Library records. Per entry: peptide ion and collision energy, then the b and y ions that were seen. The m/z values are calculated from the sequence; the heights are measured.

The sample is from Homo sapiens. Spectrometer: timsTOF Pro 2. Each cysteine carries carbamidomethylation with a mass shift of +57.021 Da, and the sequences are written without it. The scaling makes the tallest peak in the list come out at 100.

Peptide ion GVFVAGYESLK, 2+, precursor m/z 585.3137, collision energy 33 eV
304.166 37 b3
347.229 12 y3
403.234 18 b4
474.271 12 b5
476.271 28 y4
531.293 21 b6
639.335 29 y5
696.356 57 y6
767.393 100 y7
866.462 24 y8
1013.530 5 y9

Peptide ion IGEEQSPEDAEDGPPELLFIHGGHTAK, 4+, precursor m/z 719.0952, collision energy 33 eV
300.155 11 b3
319.198 7 y3
410.725 11 y8²⁺
429.198 31 b4
456.257 12 y4
484.259 11 y9²⁺
513.278 15 y5
540.801 14 y10²⁺
557.257 50 b5
570.299 43 y6
597.343 17 y11²⁺
644.289 68 b6
661.864 9 y12²⁺
707.358 22 y7
710.391 99 y13²⁺
741.341 6 b7
758.917 100 y14²⁺
787.428 41 y15²⁺
820.442 26 y8
844.941 61 y16²⁺
870.384 28 b8
909.463 24 y17²⁺
944.981 23 y18²⁺
967.511 26 y9
985.411 19 b9
1002.495 5 y19²⁺
1056.448 10 b10
1067.016 11 y20²⁺
1080.595 16 y10
1115.542 6 y21²⁺
1185.491 3 b11
1357.539 6 b13
1419.774 3 y13

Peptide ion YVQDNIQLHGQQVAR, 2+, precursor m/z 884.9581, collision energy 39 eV
263.139 20 b2
345.224 89 y3
391.198 100 b3
473.283 59 y4
506.225 48 b4
620.267 41 b5
658.363 41 y6
795.422 71 y7
861.410 16 b7
908.506 39 y8
974.494 34 b8
1111.553 23 b9

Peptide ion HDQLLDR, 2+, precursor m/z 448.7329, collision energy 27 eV
253.093 79 b2
290.146 100 y2
381.152 55 b3
403.230 33 y3
494.236 55 b4
516.314 61 y4
644.373 73 y5
759.400 59 y6